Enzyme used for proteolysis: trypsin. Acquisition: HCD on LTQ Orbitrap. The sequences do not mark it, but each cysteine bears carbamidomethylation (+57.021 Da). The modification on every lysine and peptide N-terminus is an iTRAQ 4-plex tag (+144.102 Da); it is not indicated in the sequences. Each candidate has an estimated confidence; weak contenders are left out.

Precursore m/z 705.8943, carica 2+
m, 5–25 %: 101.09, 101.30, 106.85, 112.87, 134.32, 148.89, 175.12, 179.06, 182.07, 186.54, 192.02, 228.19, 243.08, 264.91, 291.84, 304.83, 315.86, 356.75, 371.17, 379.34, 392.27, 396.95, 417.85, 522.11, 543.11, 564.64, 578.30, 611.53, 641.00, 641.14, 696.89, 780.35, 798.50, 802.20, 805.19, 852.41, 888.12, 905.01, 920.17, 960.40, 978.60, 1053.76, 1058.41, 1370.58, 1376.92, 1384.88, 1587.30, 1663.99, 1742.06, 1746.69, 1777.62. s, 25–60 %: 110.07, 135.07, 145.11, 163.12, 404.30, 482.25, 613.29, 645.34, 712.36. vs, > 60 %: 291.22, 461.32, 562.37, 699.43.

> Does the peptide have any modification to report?
No, none to report.

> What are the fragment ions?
[(461.32, "y3"), (699.43, "y5"), (291.22, "y1"), (562.37, "y4"), (110.07, "immonium H"), (482.25, "b3"), (712.36, "b5"), (404.30, "y2"), (145.11, "tag ion"), (613.29, "b4"), (798.50, "y6"), (696.89, "prec-18^2")]

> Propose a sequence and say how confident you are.
HAEMVHTGLK
Estimated confidence: very strong

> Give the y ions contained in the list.
y1, y2, y3, y4, y5 and y6.